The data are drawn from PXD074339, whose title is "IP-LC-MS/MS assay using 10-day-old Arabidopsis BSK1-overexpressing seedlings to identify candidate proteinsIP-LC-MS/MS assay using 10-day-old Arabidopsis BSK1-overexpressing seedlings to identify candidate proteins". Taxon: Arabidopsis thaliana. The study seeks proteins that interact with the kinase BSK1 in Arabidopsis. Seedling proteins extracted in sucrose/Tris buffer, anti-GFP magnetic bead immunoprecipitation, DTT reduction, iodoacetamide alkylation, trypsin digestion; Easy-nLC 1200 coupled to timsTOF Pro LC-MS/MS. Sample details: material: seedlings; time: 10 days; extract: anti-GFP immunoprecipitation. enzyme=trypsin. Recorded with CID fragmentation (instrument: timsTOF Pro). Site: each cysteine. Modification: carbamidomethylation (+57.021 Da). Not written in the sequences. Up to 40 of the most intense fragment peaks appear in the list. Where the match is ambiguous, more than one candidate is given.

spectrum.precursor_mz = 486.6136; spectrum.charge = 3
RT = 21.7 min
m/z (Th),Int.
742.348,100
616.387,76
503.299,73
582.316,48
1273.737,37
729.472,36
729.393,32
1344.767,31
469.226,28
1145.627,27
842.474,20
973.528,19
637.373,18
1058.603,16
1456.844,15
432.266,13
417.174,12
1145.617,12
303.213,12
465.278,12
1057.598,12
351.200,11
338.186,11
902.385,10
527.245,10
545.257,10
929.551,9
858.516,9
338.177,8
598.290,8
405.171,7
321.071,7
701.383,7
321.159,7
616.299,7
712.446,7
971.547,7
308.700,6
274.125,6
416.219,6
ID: IAKSEAELLAEKR
Confidence in the match: confident
Lower-ranked matches: -
Backbone bonds with an ion: 11 of 12
Fragment ions: y2+ (303.213); y3+ (432.266); y4+ (503.299); y5+ (616.387); y5++ (308.700); y6+ (729.472); y7+ (858.516); y8+ (929.551); y8++ (465.278); y9+ (1058.603); y10+ (1145.617); y11+ (1273.737); y11++ (637.373); y12+ (1344.767); b7+ (729.393); b8+ (842.474); y6-NH3+ (712.446); int(AKSE) (416.219)